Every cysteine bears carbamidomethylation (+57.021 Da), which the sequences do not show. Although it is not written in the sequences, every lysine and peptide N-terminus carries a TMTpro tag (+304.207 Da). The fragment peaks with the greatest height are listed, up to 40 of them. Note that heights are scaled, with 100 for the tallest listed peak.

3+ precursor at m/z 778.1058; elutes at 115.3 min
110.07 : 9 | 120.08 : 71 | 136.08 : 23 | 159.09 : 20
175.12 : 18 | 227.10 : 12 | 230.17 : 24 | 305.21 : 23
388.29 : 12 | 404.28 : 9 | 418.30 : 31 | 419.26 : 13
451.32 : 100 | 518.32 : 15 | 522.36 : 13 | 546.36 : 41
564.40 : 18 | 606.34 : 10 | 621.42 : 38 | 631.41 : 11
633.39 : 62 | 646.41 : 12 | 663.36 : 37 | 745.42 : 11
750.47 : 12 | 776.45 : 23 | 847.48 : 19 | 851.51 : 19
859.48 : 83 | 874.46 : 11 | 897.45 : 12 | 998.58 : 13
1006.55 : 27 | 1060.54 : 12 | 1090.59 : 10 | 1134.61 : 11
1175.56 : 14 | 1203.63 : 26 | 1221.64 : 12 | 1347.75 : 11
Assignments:
| m/z | ion |
|---|---|
| 451.32 | y1+ +K |
| 564.40 | y2+ +L |
| 621.42 | y3+ +G |
| 750.47 | y4+ +E |
| 851.51 | y5+ +T |
| 998.58 | y6+ +F |
| 418.30 | b1+ +L |
| 546.36 | b2+ +Q |
| 633.39 | b3+ +S |
| 859.48 | b5+ +PE |
| 1006.55 | b6+ +F |
| 1134.61 | b7+ +Q |
| 1221.64 | b8+ +S |
| 1203.63 | b8-H2O+ |
| 227.10 | int. PE |
| 120.08 | imm. F |
| 305.21 | intact tag |
Top candidate: LQSPEFQSLFTEGLK
Certainty: firm, 99%
PTMs: only the fixed ones | Calculated mass: 2331.2971 Da | Precursor error: -0.7 ppm | Bond coverage: 13 of 14 | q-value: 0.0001

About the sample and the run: The analysed material came from Mus musculus. Conditions of this sample: material: chondrocytes; extract: total protein (unenriched); fraction: 12. The protease here was trypsin. Recorded on Orbitrap Fusion Lumos.